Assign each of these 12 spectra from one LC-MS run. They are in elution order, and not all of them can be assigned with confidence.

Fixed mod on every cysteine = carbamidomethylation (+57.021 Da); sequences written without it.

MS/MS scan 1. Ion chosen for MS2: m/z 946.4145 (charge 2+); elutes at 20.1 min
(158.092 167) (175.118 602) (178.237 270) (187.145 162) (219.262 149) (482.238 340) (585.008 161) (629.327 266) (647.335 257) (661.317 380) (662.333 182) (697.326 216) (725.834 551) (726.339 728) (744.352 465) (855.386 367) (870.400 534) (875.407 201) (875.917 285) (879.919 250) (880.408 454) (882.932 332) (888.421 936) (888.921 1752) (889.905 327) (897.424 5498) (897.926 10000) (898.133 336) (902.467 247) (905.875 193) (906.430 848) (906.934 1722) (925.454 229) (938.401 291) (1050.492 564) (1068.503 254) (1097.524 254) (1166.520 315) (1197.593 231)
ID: LTEERDGS[Phospho]LNQSSGYR (98%)
Peak annotations: 897.93 precursor-H3PO4²⁺+i, 897.42 precursor-H3PO4²⁺, 906.43 y8-H2O, 726.34 b6-H2O, 175.12 y1, 1050.49 y10-H3PO4, 725.83 y13-H3PO4²⁺, 870.40 b8-H3PO4, 744.35 b6, 661.32 y12-H3PO4²⁺, 482.24 y4, 629.33 b5, 1097.52 b10-H3PO4, 697.33 y6, 158.09 y1-NH3, 187.15 a2

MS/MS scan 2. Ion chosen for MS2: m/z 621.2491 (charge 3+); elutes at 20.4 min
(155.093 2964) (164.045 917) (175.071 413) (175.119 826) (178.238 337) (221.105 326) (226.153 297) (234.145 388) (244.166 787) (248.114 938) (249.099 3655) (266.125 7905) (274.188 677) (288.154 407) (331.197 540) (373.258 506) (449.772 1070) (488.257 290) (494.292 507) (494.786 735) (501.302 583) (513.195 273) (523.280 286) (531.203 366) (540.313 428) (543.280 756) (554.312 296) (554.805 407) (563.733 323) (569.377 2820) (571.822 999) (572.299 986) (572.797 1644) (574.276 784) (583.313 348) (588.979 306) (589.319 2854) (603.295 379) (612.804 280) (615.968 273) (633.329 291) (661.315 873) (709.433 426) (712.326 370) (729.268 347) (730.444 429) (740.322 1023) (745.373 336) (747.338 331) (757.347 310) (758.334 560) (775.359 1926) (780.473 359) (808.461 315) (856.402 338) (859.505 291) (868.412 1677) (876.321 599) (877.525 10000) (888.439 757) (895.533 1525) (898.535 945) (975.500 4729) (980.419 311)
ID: S[Phospho]ASSDTSEELNSQDSPK (30%); alternatively SASS[Phospho]DTSEELNSQDSPK (20%); alternatively SASSDTS[Phospho]EELNSQDSPK (15%); alternatively SASSDT[Phospho]SEELNSQDSPK (10%)
The fragments leave the site open.
Peak annotations, assuming the first: 775.36 y7, 661.32 y6, 244.17 y2, 574.28 y5, 888.44 y8, 876.32 b9-H3PO4, 758.33 y7-NH3, 331.20 y3, 531.20 b6-H3PO4, 757.35 y7-H2O, 226.15 y2-H2O

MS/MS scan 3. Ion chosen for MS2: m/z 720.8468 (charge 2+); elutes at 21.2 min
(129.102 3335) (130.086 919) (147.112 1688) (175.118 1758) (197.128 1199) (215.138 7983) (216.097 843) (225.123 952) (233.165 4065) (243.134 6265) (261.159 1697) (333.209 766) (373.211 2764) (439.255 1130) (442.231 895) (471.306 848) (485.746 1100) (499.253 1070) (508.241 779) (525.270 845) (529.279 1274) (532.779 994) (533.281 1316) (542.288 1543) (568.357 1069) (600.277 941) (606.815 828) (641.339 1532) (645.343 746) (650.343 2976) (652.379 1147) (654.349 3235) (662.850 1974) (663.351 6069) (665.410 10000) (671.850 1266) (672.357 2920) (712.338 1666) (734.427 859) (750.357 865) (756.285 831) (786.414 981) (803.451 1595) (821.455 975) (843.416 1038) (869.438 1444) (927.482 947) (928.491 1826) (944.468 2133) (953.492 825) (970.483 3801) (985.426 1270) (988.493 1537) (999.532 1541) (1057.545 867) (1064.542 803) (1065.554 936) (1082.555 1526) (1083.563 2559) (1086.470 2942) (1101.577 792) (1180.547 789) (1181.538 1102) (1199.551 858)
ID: LFSSSSS[Phospho]PPPAKR (90%)
Peak annotations: 665.41 y6, 233.17 a2, 175.12 y1, 261.16 b2, 712.34 precursor-NH3²⁺, 1082.56 y11-H3PO4, 671.85 precursor-H3PO4²⁺, 568.36 y5, 821.46 y8-H3PO4, 734.43 y7-H3PO4, 471.31 y4, 1180.55 y11, 333.21 y6²⁺

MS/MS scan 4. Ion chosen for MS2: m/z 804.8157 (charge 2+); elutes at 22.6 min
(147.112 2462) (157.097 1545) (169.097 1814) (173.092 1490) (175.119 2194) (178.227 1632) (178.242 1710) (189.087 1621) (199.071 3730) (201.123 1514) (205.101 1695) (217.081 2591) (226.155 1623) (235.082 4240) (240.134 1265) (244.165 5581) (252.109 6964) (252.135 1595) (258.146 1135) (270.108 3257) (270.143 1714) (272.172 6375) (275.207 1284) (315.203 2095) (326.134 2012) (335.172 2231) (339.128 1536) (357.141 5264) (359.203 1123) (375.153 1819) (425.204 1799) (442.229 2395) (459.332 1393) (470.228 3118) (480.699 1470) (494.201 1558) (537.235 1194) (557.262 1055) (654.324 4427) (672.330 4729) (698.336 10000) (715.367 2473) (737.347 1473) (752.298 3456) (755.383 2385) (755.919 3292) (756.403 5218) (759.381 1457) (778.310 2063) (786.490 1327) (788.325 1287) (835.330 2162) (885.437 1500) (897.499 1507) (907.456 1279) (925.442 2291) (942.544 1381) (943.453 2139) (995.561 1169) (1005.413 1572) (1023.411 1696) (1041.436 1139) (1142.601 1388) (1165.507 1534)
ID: DTAS[Phospho]LSTT[Phospho]PSESPR (30%); alternatively DTAS[Phospho]LSTTPS[Phospho]ESPR (20%); alternatively DTAS[Phospho]LST[Phospho]TPSESPR (10%); alternatively DTASLSTT[Phospho]PS[Phospho]ESPR (5%)
The fragments leave the site open.
Peak annotations, assuming the first: 272.17 y2, 357.14 b4-H3PO4, 672.33 y6, 654.32 y6-H2O, 199.07 b2-H2O, 270.11 b3-H2O, 470.23 b5-H3PO4, 217.08 b2, 175.12 y1, 835.33 y7-H2O, 943.45 y9-H3PO4, 1023.41 b10-H3PO4, 189.09 a2, 359.20 y3, 557.26 b6-H3PO4

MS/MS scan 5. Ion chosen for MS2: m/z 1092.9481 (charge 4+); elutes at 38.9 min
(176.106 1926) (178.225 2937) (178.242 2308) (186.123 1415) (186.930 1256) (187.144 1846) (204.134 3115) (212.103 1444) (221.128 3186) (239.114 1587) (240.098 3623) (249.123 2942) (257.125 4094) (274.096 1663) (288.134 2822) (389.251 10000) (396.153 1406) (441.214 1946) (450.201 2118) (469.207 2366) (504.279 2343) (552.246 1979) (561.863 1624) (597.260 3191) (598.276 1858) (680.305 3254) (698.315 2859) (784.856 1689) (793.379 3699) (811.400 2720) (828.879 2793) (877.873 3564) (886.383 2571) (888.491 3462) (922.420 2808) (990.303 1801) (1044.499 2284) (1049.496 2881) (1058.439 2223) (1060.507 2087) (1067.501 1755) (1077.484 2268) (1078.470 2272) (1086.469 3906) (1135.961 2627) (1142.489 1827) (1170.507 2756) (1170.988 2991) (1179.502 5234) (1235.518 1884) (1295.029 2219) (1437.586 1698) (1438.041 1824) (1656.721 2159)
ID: FTGYQTIQQQSSSETEGEGGNTADAS[Phospho]S[Phospho]EEEGDRVEDGKGK (30%); alternatively FTGYQTIQQQSS[Phospho]SETEGEGGNTADASS[Phospho]EEEGDRVEDGKGK (5%); alternatively FTGYQTIQQQSSS[Phospho]ETEGEGGNTADASS[Phospho]EEEGDRVEDGKGK (5%); alternatively FTGYQTIQQQS[Phospho]SSETEGEGGNTADASS[Phospho]EEEGDRVEDGKGK (5%)
The fragments leave the site open.
Peak annotations, assuming the first: 389.25 y4, 257.13 int(QQ), 877.87 y16-H3PO4²⁺, 888.49 y8, 680.31 b6-H2O, 221.13 a2, 204.13 y2, 249.12 b2, 1049.50 b9-H2O, 698.32 b6, 288.13 b3-H2O, 811.40 b7, 469.21 b4, 504.28 y5, 450.20 int(TGYQ), 441.21 a4, 186.12 y2-H2O

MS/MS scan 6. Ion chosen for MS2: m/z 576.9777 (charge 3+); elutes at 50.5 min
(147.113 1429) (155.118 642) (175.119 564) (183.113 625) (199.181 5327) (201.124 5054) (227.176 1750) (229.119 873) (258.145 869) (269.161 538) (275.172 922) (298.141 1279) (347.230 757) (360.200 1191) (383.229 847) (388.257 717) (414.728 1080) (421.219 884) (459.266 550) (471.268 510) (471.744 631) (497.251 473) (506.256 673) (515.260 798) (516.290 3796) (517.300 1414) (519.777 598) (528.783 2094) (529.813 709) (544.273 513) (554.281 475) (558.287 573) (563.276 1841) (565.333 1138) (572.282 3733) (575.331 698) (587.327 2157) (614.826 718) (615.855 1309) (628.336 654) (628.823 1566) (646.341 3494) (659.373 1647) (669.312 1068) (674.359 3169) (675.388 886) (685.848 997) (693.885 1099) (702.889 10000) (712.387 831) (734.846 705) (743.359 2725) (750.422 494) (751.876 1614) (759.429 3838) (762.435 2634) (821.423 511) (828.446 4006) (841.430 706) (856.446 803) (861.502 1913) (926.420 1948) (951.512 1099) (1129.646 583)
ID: ILSSTAS[Phospho]KVSSAGLSLK (98%)
Peak annotations: 702.89 y15-H3PO4²⁺, 199.18 a2, 759.43 y16-H3PO4²⁺, 743.36 y15-NH3²⁺, 762.44 y8, 861.50 y9, 227.18 b2, 659.37 y14-H3PO4²⁺, 751.88 y15²⁺, 147.11 y1, 615.86 y13-H3PO4²⁺, 565.33 y12-H3PO4²⁺, 258.15 int(GLS), 383.23 b4-H2O, 347.23 y3, 529.81 y11-H3PO4²⁺
Probably co-isolated: RLTGFHETSNINDFSAGVANR/4 at m/z 577.29, with 175.12 y1, 360.20 y3, 459.27 y4, 516.29 y5, 575.33 b5, 587.33 y6, 674.36 y7, 712.39 b6, 821.42 y8, 841.43 b7

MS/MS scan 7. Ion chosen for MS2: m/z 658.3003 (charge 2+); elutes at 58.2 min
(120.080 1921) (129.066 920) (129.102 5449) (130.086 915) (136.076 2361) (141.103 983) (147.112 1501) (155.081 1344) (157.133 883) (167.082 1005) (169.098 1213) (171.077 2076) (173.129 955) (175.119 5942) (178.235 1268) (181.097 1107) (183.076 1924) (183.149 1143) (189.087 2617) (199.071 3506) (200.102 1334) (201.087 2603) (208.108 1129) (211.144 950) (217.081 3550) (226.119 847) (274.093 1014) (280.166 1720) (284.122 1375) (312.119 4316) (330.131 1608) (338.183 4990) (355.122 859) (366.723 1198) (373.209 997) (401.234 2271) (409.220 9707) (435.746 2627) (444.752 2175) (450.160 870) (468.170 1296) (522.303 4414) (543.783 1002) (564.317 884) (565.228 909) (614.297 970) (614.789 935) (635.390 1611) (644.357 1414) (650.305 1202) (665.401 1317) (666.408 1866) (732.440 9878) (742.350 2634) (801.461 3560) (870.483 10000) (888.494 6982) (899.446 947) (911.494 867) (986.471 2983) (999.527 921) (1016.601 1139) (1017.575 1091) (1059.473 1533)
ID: [Acetyl]-ASESS[Phospho]PLLAYR (99%)
Peak annotations: 732.44 y6, 409.22 y3, 888.49 y8-H3PO4, 175.12 y1, 338.18 y2, 522.30 y4, 312.12 b3-H2O, 801.46 y7-H3PO4, 217.08 int(SE), 199.07 int(SE-H2O), 986.47 y8, 189.09 int(SE-CO), 201.09 b2, 136.08 imm. Y, 401.23 y7-H3PO4²⁺, 444.75 y8-H3PO4²⁺, 183.08 b2-H2O, 635.39 y5, 330.13 b3, 366.72 y6²⁺, 183.15 int(PL-CO), 211.14 int(PL), 899.45 y7

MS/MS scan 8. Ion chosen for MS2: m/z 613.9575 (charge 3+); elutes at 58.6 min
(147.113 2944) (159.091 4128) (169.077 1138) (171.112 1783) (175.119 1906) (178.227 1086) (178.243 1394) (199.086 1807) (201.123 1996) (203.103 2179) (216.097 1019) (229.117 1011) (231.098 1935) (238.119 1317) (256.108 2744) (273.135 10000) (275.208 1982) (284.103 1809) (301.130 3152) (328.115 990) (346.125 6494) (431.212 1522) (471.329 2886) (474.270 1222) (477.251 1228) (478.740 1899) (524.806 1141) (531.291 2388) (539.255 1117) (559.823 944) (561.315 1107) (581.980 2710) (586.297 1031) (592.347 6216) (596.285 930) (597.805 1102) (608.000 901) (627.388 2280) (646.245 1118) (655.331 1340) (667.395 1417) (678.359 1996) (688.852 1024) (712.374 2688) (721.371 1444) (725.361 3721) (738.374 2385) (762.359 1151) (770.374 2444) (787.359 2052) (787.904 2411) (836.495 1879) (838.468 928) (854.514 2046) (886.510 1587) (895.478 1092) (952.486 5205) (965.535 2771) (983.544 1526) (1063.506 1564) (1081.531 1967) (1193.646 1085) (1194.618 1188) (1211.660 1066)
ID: NWTEDIEGGISS[Phospho]PVKK (90%); alternatively NWTEDIEGGIS[Phospho]SPVKK (10%)
The fragments leave the site open.
Peak annotations, assuming the first: 273.14 a2, 346.13 int(TED), 952.49 y9, 159.09 imm. W, 725.36 y6, 301.13 b2, 147.11 y1, 471.33 y4, 770.37 y14²⁺, 627.39 y6-H3PO4, 203.10 int(TE-CO), 854.51 y9-H3PO4, 201.12 int(IS), 275.21 y2, 1081.53 y10, 231.10 int(TE), 284.10 b2-NH3, 171.11 int(GI), 1063.51 y10-H2O, 983.54 y10-H3PO4, 721.37 y14-H3PO4²⁺, 655.33 y12²⁺, 1194.62 y11, 646.25 b5, 597.81 y11²⁺, 895.48 y8, 1211.66 y12-H3PO4, 229.12 int(DI), 328.12 int(TED-H2O)

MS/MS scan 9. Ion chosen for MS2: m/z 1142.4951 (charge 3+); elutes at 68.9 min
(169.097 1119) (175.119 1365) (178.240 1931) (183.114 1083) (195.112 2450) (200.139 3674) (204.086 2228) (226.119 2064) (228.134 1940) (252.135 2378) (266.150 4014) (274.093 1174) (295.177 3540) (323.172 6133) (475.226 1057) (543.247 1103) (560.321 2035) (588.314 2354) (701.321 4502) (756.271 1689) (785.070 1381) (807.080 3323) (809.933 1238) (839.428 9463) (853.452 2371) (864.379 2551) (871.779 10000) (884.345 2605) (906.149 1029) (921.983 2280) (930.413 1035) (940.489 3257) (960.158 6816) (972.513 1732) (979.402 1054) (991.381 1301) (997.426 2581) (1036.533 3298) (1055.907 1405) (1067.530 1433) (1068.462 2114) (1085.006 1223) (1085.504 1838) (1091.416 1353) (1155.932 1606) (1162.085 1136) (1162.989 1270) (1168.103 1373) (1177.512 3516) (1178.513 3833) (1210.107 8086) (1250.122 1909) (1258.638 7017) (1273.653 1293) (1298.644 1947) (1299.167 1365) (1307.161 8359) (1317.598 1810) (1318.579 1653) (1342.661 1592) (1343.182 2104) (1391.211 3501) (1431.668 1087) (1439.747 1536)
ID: NLNNSNLFSPVNHDSEDLAS[Phospho]PSEYPENGER (70%); alternatively NLNNSNLFS[Phospho]PVNHDSEDLASPSEYPENGER (10%)
The fragments leave the site open.
Peak annotations, assuming the first: 701.32 y6, 1178.51 y10+i, 200.14 a2, 1177.51 y10, 864.38 y7, 228.13 b2, 175.12 y1, 543.25 b5, 475.23 y4

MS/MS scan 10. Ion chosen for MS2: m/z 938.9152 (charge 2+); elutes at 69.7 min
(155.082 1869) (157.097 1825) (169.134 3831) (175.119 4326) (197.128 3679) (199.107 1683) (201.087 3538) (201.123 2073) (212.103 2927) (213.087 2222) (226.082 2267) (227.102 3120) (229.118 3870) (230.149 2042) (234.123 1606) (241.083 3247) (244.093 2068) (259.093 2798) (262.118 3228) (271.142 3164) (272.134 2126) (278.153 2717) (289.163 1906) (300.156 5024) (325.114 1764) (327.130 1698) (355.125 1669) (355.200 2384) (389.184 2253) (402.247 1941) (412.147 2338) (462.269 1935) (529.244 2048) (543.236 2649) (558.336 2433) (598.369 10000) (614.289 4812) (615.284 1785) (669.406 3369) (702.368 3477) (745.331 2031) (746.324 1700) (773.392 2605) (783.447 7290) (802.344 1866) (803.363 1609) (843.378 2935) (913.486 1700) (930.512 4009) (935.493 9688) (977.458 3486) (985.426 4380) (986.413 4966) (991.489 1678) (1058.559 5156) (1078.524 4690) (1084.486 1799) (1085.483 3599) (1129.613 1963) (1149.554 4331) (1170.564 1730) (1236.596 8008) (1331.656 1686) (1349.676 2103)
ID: S[Phospho]SSDALSASFNGDVLGNR (65%); alternatively SSS[Phospho]DALSASFNGDVLGNR (15%); alternatively SS[Phospho]SDALSASFNGDVLGNR (10%)
The fragments leave the site open.
Peak annotations, assuming the first: 1236.60 y12, 1078.52 y10, 1149.55 y11, 175.12 y1, 543.24 b6-H3PO4, 558.34 y5, 272.13 y2-NH3, 1349.68 y13, 244.09 b3-H3PO4, 289.16 y2, 1331.66 y13-H2O, 991.49 y9

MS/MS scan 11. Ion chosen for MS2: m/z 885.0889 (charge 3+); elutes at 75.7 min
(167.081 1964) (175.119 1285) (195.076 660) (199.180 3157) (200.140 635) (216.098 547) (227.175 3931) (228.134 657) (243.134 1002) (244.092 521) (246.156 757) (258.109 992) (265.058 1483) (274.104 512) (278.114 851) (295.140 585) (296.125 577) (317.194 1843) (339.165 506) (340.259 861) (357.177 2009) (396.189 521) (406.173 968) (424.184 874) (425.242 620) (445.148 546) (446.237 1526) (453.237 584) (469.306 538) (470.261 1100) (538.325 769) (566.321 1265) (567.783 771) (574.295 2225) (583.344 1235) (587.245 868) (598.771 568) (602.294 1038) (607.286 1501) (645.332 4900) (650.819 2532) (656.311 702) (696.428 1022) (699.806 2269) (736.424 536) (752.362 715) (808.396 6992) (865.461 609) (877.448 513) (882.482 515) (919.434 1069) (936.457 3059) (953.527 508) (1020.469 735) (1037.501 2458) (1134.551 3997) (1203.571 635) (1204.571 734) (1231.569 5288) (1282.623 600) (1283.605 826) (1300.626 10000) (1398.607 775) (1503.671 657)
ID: ILLENLGEASSQPS[Phospho]PTQYAQEAAR (99%)
Peak annotations: 1300.63 y12-H3PO4, 808.40 y7, 645.33 y6, 1134.55 y10, 227.18 b2, 199.18 a2, 936.46 y8, 650.82 y12-H3PO4²⁺, 1037.50 y9, 699.81 y12²⁺, 574.30 y5, 357.18 int(LEN), 317.19 y3, 446.24 y4, 265.06 int(PS[Phospho]), 175.12 y1, 566.32 b5-NH3, 583.34 b5, 470.26 int(LLEN), 919.43 y8-NH3, 602.29 y11-H3PO4²⁺, 696.43 b6, 243.13 int(LE), 258.11 int(QE), 340.26 b3, 1398.61 y12, 567.78 y10²⁺, 246.16 y2, 1020.47 y9-NH3, 1204.57 y11-H3PO4+i, 228.13 int(NL), 200.14 int(NL-CO), 1203.57 y11-H3PO4, 865.46 b8-NH3, 216.10 int(SQ), 469.31 b4, 736.42 b7-NH3, 244.09 int(EN), 396.19 y7-NH3²⁺, 953.53 b9, 339.17 int(LEN-H2O)

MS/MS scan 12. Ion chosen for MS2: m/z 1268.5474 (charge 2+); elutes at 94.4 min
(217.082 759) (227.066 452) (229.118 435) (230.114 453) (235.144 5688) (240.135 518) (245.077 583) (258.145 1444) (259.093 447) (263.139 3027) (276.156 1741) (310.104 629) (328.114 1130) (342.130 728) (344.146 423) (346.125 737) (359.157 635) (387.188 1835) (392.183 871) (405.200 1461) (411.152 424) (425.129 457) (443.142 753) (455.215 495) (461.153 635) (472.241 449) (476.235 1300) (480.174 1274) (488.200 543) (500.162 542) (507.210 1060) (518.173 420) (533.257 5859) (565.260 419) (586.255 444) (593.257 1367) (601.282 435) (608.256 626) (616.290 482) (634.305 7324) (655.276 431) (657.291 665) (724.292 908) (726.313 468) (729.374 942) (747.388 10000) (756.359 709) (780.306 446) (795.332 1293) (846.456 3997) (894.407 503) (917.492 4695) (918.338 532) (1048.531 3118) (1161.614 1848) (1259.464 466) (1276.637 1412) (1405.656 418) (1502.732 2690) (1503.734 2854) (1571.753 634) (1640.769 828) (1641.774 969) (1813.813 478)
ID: YVEDTDGSS[Phospho]PEDLMAVLTGAEEK (80%); alternatively YVEDTDGS[Phospho]SPEDLMAVLTGAEEK (5%)
The fragments leave the site open.
Peak annotations, assuming the first: 747.39 y7, 634.31 y6, 533.26 y5, 235.14 a2, 917.49 y9, 846.46 y8, 1048.53 y10, 263.14 b2, 1503.73 y14+i, 1502.73 y14, 1161.61 y11, 387.19 y3-H2O, 276.16 y2, 405.20 y3, 258.15 y2-H2O, 1276.64 y12, 476.24 y4, 328.11 int(EDT-H2O), 507.21 b4, 729.37 y7-H2O, 392.18 b3, 217.08 int(DT), 346.13 int(EDT), 342.13 int(PED), 657.29 int(PEDLMA), 359.16 int(TGAE), 461.15 int(EDTD), 1571.75 y15-H3PO4, 608.26 b5, 245.08 int(ED), 455.22 int(PEDL), 616.29 y6-H2O, 230.11 int(TGA), 227.07 int(ED-H2O), 259.09 int(EE), 780.31 b7, 586.26 int(PEDLM), 229.12 int(VE), 344.15 int(VED)

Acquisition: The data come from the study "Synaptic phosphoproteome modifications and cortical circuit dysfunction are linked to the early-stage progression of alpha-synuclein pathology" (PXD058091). The sample was taken from Mus musculus. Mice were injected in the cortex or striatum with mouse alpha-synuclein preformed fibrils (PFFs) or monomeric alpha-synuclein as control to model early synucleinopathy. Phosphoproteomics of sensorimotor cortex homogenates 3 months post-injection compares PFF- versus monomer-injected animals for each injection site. Experimental condition: strain: C57; material: sensorimotor cortex homogenate; treatment: alpha-synuclein preformed fibrils; time: 3 months post-injection; extract: phosphopeptide enrichment (PolyMAC). Enzyme used for proteolysis: trypsin. The instrument in this experiment was Orbitrap Fusion Lumos; ions were fragmented by HCD.